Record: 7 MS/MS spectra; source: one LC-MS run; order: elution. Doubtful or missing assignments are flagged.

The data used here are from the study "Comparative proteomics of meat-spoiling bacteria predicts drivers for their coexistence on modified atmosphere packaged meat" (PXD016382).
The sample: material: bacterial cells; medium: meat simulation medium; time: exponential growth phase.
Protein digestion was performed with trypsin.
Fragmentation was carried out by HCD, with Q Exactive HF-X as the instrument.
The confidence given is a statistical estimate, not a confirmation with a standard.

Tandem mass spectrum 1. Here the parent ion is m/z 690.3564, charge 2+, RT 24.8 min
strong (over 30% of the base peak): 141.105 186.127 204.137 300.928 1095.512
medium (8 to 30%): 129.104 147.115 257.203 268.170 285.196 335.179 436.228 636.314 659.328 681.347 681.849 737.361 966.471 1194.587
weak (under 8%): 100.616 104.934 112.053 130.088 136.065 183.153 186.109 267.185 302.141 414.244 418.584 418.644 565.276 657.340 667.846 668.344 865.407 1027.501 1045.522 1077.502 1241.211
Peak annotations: 147.115 is y1; 204.137 is y2; 335.179 is y3; 436.228 is y4; 565.276 is y5; 636.314 is y6; 737.361 is y7; 966.471 is y9; 1095.512 is y10; 1194.587 is y11; 186.127 is b1; 285.196 is b2; 414.244 is b3; 1045.522 is b9; 129.104 is y1-H2O; 130.088 is y1-NH3; 1077.502 is y10-H2O; 267.185 is b2-H2O; 268.170 is b2-NH3; 257.203 is a2; 681.347 is p-H2O^2; 681.849 is p-NH3^2; 302.141 is internal TAE
Candidates, best first:
- (+57.02)-KVETQTAETMGK 90%
Precursor mass error: +15.9 ppm | Protein: Nucleoid-associated protein BTBSAS_60042 (yaaK, A0A1D2KFA5)

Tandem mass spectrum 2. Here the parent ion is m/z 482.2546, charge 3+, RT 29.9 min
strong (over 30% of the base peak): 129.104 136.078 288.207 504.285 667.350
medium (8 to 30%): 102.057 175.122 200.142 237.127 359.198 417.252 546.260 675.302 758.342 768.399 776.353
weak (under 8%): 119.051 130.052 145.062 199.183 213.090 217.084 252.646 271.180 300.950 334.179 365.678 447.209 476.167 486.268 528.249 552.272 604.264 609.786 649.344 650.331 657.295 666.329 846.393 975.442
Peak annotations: 359.198 is y3; 846.393 is y8; 975.442 is y9; 552.272 is y10^2; 609.786 is y11^2; 666.329 is y12^2; 129.104 is y1-H2O; 199.183 is a2; 102.057 is Imm-E
Candidates, best first:
- ILDKEGN(+0.98)DVTPDK 80%

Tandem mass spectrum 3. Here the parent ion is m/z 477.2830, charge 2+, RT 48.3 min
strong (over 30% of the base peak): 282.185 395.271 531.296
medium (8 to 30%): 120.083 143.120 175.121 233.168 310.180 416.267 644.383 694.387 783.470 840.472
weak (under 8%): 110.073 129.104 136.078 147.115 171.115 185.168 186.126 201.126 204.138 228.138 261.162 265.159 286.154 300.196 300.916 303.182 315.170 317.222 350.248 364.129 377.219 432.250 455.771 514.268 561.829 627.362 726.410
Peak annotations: none
Candidates, best first: none found

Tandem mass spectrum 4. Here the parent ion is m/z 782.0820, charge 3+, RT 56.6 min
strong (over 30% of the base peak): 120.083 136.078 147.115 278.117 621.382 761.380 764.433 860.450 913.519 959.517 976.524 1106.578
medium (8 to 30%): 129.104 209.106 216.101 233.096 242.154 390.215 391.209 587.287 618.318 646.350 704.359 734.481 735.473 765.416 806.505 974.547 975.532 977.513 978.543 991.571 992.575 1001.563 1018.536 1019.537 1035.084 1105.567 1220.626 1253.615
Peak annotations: 147.115 is y1; 646.350 is y6; 1018.536 is y10; 1105.567 is y11; 209.106 is b2; 621.382 is b6; 991.571 is b10; 129.104 is y1-H2O; 120.083 is Imm-F; 992.575 is b10 isotope; 1019.537 is y10 isotope; 1106.578 is y11 isotope
Candidates, best first:
- AHSIIVLAEGVM(+15.99)SGPAFAAELDK as its M+2 isotope 90%
Protein: ATP-dependent 6-phosphofructokinase (pfkA, A0A1D2KC71)

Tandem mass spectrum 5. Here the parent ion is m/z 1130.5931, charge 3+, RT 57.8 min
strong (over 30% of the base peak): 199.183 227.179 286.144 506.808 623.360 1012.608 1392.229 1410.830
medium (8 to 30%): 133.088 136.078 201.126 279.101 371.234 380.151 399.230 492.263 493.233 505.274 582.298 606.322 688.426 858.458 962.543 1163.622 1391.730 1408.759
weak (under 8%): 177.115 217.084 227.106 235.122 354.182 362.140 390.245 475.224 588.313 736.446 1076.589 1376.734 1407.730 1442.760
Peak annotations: 623.360 is y5; 736.446 is y6; 962.543 is y8; 1076.589 is y9; 1163.622 is y10; 1376.734 is y12; 1391.730 is y25^2; 227.179 is b2; 390.245 is b3; 505.274 is b4; 606.322 is b5; 371.234 is y3-H2O; 588.313 is b5-H2O; 199.183 is a2; 217.084 is internal DT; 227.106 is internal PE; 235.122 is internal PH; 279.101 is internal YD; 354.182 is internal PAGQ; 362.140 is internal YDT-H2O; 380.151 is internal YDT; 492.263 is internal PHEK; 493.233 is internal LYDT; 582.298 is internal PAGQLD; 136.078 is Imm-Y; 1392.229 is y25^2 isotope
Candidates, best first:
- LLYDTPAGQLDYGIITNYNVSNPEIPHEKI as its M+2 isotope 85%
Protein: Monooxygenase (BTBSAS_90075, A0A1D2KYR8)

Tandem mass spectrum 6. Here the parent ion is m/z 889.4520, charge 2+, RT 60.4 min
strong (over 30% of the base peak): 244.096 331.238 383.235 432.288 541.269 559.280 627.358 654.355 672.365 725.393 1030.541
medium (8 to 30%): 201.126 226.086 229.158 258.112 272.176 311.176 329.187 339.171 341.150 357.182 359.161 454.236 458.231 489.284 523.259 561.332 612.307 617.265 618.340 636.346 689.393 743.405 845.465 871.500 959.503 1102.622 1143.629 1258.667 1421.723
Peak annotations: 489.284 is y4; 845.465 is y7; 959.503 is y8; 1030.541 is y9; 1143.629 is y10; 1258.667 is y11; 1421.723 is y12; 244.096 is b2; 357.182 is b3; 226.086 is b2-H2O; 339.171 is b3-H2O; 617.265 is b5-H2O; 329.187 is a3
Candidates, best first:
- ENLYDIANNLESNLR 90%
Precursor mass error: +14.2 ppm | Protein: UPF0342 protein BTBSAS_90085 (yheA, A0A1D2L2L8) | Cleavage: one end was not made by the enzyme

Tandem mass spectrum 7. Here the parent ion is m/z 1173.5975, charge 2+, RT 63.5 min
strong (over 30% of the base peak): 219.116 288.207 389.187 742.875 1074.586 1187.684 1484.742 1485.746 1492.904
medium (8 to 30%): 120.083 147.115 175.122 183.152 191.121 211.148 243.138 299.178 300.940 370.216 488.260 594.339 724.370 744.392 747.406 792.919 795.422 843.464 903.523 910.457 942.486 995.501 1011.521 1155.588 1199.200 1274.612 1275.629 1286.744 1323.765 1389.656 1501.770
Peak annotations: 147.115 is y1; 243.138 is b2; 744.392 is b6; 843.464 is b7; 120.083 is Imm-F
Candidates, best first:
- LELPYQVLSM(+15.99)C(+57.02)TADLGFTAAK as its M+2 isotope 30%